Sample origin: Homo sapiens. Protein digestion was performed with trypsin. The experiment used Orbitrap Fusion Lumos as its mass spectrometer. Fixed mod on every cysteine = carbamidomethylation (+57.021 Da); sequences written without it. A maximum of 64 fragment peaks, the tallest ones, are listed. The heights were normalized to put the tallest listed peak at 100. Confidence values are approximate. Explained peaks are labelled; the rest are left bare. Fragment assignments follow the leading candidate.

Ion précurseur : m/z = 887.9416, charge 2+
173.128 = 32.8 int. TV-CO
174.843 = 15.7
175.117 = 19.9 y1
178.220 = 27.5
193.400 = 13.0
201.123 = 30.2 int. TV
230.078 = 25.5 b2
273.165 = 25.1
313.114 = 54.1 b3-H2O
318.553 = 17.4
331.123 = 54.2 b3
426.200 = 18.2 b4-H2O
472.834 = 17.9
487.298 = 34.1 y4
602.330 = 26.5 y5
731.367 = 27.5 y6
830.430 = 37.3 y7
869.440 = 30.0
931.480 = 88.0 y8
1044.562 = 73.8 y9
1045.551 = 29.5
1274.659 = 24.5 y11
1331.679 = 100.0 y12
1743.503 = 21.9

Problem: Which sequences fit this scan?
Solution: DNTLGTEITVEDQLAR
Confidence: confident

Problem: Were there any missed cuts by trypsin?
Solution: Missed cleavages: none.